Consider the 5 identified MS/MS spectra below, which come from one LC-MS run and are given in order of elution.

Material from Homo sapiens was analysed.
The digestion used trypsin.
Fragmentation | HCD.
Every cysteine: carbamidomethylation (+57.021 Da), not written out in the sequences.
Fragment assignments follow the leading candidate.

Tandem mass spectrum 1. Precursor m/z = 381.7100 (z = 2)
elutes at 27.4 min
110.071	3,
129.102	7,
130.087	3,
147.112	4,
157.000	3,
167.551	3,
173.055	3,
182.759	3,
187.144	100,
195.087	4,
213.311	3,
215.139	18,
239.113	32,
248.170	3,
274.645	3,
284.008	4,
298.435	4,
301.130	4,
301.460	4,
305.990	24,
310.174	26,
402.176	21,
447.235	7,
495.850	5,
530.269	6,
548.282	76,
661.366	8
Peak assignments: 147.11 = y1 +K, 310.17 = y2 +Y, 447.24 = y3 +H, 548.28 = y4 +T, 274.65 = y4(2+), 661.37 = y5 +L, 215.14 = b2 +TL, 129.10 = y1-H2O, 130.09 = y1-NH3, 530.27 = y4-H2O, 187.14 = a2, 239.11 = int. TH, 301.13 = int. HY, 402.18 = int. THY, 110.07 = imm. H
Best hit: TLTHYK
Certainty: firm
Other candidates: nothing close

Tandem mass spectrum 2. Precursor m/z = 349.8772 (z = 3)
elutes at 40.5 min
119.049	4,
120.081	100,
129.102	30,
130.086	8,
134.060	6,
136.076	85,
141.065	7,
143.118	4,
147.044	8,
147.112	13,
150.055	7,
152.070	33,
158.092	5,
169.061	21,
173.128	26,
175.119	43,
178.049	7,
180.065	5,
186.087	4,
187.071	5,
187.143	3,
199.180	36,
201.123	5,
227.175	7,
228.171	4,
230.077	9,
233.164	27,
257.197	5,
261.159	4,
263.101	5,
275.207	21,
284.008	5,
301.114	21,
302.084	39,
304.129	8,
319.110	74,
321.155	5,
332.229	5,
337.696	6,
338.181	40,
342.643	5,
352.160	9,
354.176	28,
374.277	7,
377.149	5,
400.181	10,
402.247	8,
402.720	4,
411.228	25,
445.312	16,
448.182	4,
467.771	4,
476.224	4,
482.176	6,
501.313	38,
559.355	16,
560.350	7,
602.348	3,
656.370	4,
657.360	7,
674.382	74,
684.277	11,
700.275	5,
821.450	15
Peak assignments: 147.11 = y1 +K, 275.21 = y2 +K, 374.28 = y3 +V, 445.31 = y4 +A, 559.36 = y5 +N, 674.38 = y6 +N(deam), 337.70 = y6(2+), 821.45 = y7 +F, 411.23 = y7(2+), 467.77 = y8(2+) +L, 227.18 = b2 +IL, 129.10 = y1-H2O, 130.09 = y1-NH3, 257.20 = y2-H2O, 657.36 = y6-NH3, 199.18 = a2, 301.11 = int. N(deam)NA, 400.18 = int. N(deam)NAV, 448.18 = int. FN(deam)NA, 120.08 = imm. F
Best hit: ILFN(deam)NAVKK
Certainty: firm
Other candidates: nothing close

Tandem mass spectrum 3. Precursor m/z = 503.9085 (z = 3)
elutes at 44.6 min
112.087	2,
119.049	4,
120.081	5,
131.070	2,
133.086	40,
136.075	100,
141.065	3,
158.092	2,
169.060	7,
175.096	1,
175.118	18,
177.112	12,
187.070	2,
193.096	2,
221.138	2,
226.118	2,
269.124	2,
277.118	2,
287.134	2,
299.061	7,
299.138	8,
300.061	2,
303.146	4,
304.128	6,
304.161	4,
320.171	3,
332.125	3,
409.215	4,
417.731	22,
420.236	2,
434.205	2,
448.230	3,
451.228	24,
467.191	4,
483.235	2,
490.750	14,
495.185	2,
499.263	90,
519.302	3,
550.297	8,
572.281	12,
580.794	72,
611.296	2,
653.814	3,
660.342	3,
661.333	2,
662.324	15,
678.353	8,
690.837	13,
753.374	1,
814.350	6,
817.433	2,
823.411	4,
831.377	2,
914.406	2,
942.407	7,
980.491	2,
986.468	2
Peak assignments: 175.12 = y1 +R, 304.16 = y2 +E, 451.23 = y3 +F, 226.12 = y3(2+), 550.30 = y4 +V, 678.35 = y5 +Q, 417.73 = y6(2+) +R, 499.26 = y7(2+) +Y, 580.79 = y8(2+) +Y, 662.32 = y9(2+) +Y, 690.84 = y10(2+) +G, 187.07 = b2 +EG, 158.09 = y1-NH3, 287.13 = y2-NH3, 434.21 = y3-NH3, 660.34 = y5-H2O, 661.33 = y5-NH3, 817.43 = y6-NH3, 409.22 = y6-NH3(2+), 980.49 = y7-NH3, 490.75 = y7-NH3(2+), 572.28 = y8-NH3(2+), 653.81 = y9-NH3(2+), 169.06 = b2-H2O, 332.13 = b3-H2O, 495.19 = b4-H2O, 814.35 = b6-H2O, 942.41 = b7-H2O, 277.12 = int. FE, 320.17 = int. YR, 448.23 = int. YRQ, 483.24 = int. YYR, 611.30 = int. YYRQ, 112.09 = imm. R-NH3, 120.08 = imm. F, 136.08 = imm. Y
Best hit: EGYYYRQVFER
Certainty: firm
Other candidates: nothing close

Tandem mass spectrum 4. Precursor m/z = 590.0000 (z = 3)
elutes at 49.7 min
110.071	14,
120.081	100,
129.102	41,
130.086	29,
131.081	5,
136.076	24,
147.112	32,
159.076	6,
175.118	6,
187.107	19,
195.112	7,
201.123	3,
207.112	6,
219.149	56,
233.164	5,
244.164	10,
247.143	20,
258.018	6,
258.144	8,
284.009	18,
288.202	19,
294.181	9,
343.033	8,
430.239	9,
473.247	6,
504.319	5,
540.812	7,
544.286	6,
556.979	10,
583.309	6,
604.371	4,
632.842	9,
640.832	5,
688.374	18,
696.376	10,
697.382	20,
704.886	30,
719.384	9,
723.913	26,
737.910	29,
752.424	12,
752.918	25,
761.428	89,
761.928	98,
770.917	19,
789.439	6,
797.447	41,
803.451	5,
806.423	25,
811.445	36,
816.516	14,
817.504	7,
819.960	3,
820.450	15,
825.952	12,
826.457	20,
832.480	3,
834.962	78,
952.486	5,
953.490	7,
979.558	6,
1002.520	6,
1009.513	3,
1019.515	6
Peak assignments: 147.11 = y1 +K, 294.18 = y2 +F, 504.32 = y4 +PL, 540.81 = y9(2+), 704.89 = y12(2+) +GRD, 761.43 = y13(2+) +L, 834.96 = y14(2+) +F, 556.98 = y14(3+), 247.14 = b2 +VF, 688.37 = b6, 952.49 = b8 +TY, 1009.51 = b9 +G, 632.84 = b11(2+) +VR, 737.91 = b13(2+) +PL, 811.45 = b14(2+) +F, 129.10 = y1-H2O, 130.09 = y1-NH3, 696.38 = y12-NH3(2+), 752.42 = y13-H2O(2+), 752.92 = y13-NH3(2+), 825.95 = y14-H2O(2+), 826.46 = y14-NH3(2+), 219.15 = a2, 120.08 = imm. F, 136.08 = imm. Y, 761.93 = y13(2+)+i
Best hit: VFLGRDTYGVRPLFK
Certainty: firm
Other candidates: nothing close

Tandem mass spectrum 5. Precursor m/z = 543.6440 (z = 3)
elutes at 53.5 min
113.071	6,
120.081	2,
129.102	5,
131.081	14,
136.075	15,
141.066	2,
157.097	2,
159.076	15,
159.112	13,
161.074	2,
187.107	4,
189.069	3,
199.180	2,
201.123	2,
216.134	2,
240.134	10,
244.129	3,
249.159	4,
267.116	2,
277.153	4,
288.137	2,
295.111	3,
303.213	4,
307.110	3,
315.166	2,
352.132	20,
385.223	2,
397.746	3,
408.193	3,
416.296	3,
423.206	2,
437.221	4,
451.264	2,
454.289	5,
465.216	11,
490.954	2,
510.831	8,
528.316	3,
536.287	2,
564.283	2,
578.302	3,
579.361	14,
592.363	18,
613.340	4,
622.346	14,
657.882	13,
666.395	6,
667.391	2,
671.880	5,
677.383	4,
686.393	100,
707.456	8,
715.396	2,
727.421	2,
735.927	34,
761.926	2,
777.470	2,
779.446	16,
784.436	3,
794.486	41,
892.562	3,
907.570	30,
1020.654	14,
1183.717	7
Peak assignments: 303.21 = y2 +RK, 416.30 = y3 +I, 579.36 = y4 +Y, 707.46 = y5 +K, 794.49 = y6 +S, 397.75 = y6(2+), 907.57 = y7 +I, 454.29 = y7(2+), 1020.65 = y8 +L, 510.83 = y8(2+), 1183.72 = y9 +Y, 592.36 = y9(2+), 657.88 = y10(2+) +M, 686.39 = y11(2+) +G, 735.93 = y12(2+) +V, 490.95 = y12(3+), 779.45 = y13(2+) +S, 159.08 = b2 +AS, 315.17 = b4 +VG, 129.10 = y1-H2O, 677.38 = y11-H2O(2+), 727.42 = y12-NH3(2+), 141.07 = b2-H2O, 240.13 = b3-H2O, 131.08 = a2, 157.10 = int. VG, 159.11 = int. SV-CO, 161.07 = int. GM-CO, 187.11 = int. SV, 189.07 = int. GM, 201.12 = int. IS, 216.13 = int. SK, 244.13 = int. SVG, 249.16 = int. YL-CO, 267.12 = int. MY-CO, 277.15 = int. YL, 288.14 = int. VGM, 295.11 = int. MY, 352.13 = int. GMY, 408.19 = int. MYL, 465.22 = int. GMYL, 136.08 = imm. Y
Best hit: ASVGMYLISKYIRK
Certainty: firm
Other candidates: nothing close